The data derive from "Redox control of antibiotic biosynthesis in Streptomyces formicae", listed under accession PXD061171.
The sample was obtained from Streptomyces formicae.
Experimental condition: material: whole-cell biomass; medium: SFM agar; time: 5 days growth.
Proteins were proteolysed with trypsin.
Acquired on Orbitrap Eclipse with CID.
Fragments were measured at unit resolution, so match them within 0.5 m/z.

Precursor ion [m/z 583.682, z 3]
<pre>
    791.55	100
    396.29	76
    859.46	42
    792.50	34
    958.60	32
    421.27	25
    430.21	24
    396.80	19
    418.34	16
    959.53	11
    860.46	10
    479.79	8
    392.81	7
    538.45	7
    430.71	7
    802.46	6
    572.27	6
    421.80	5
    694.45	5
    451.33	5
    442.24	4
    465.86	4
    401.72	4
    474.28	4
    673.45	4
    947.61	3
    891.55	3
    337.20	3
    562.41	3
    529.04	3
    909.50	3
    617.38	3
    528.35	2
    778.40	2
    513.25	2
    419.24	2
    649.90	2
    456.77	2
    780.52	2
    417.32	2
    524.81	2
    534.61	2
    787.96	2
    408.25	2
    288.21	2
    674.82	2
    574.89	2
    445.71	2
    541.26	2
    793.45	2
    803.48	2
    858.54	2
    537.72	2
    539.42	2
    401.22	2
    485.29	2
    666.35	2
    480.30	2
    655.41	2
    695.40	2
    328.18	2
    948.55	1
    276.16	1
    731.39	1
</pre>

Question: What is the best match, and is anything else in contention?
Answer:
1) (tmtpro)-LPGTEGVPGVHLLR: firm, 99%

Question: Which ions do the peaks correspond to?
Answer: y2 288.21, y7 2+ 396.29, b1 418.34, b1 M+1 419.24, b6 2+ 430.21, y9 2+ 474.28, b7 2+ 479.79, b8 2+ 528.35, y4 538.45, y4 M+1 539.42, b4 673.45, y6 694.45, y6 M+1 695.40, b13 2+ 787.96, y7 791.55, y7 M+1 792.50, b5 802.46, b5 M+1 803.48, b6 859.46, b6 M+1 860.46, y9 947.61, y9 M+1 948.55, b7 958.60, b7 M+1 959.53